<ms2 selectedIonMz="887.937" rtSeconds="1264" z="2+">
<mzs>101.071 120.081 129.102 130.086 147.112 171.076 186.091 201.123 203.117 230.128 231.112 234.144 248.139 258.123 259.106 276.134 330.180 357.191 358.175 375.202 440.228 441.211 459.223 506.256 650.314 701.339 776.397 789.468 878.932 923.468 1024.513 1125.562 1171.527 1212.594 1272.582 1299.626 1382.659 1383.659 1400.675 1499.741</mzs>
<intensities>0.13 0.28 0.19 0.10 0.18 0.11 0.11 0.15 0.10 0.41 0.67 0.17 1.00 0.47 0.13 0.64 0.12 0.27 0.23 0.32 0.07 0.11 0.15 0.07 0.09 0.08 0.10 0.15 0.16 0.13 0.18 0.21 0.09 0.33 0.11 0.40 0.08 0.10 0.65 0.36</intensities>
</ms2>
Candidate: QFVTSSTTFNRGGSASK
How sure: confident, 99%
Other candidates: -
Mods: none | Theoretical neutral mass: 1773.8646 Da | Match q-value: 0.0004 | Observed mass: 1773.859 Da | Residues the ladder does not order: Q1-F2, N10-R11, S14-A15
Marked peaks: 147.11 -> y1; 234.14 -> y2; 506.26 -> y6; 776.40 -> y8; 923.47 -> y9; 1024.51 -> y10; 1125.56 -> y11; 1212.59 -> y12; 1299.63 -> y13; 1400.68 -> y14; 1499.74 -> y15; 276.13 -> b2; 375.20 -> b3; 650.31 -> b6; 1383.66 -> b13; 129.10 -> y1-18; 130.09 -> y1-17; 1382.66 -> y14-18; 258.12 -> b2-18; 259.11 -> b2-17; 357.19 -> b3-18; 358.18 -> b3-17; 459.22 -> b4-17; 101.07 -> a1; 248.14 -> a2; 878.93 -> precursor-18^2; 201.12 -> int. VT; 120.08 -> imm(F)

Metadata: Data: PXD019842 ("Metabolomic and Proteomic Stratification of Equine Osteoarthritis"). Derived from Equus caballus. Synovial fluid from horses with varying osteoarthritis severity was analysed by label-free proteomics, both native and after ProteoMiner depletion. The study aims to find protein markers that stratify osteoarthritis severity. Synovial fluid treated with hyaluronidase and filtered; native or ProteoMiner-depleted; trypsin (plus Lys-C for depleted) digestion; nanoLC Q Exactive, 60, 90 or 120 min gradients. Recorded for this sample: material: synovial fluid; extract: ProteoMiner depleted. The peptides come from proteins digested with trypsin. MS used: Q Exactive.